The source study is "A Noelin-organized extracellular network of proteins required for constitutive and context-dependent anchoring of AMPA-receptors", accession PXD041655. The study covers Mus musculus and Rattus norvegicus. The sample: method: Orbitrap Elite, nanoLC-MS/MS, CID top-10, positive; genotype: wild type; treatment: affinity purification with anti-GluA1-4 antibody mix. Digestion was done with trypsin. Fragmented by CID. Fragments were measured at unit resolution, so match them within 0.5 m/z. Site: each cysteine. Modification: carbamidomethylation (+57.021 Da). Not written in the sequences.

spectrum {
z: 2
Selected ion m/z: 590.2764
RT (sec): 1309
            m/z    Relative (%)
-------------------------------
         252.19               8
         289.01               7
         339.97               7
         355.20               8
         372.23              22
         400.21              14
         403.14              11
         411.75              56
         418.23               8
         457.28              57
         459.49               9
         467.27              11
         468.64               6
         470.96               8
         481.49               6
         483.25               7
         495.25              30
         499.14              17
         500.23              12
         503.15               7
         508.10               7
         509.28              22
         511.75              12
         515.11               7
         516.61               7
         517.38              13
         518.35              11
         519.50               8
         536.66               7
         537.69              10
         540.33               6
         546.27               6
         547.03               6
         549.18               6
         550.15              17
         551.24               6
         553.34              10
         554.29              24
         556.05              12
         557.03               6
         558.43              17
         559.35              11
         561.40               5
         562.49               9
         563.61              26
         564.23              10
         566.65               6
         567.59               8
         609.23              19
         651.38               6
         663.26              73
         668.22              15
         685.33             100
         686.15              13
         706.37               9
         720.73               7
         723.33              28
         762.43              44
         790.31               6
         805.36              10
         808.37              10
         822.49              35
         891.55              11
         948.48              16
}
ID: [+27.9949]-ESLHNNPANR
Certainty: medium
Alternatives: ES[+27.9949]LHNNPANR (very low)
The site of the modification is ambiguous.
Protein match: Voltage-dependent calcium channel gamma-3 subunit (Cacng3, Q9JJV5); Organism: Mus musculus; Measured neutral mass: 1178.538 Da
Marked peaks (best match): 685.33 y6+ | 457.28 y4+ | 411.75 y7++ | 822.49 y7+ | 495.25 b4+ | 723.33 b6+ | 554.29 y5-NH3+ | 609.23 b5+ | 686.15 y6+ iso1 | 511.75 y9++ | 891.55 b8+ | 467.27 a4+ | 805.36 y7-NH3+ | 706.37 b6-NH3+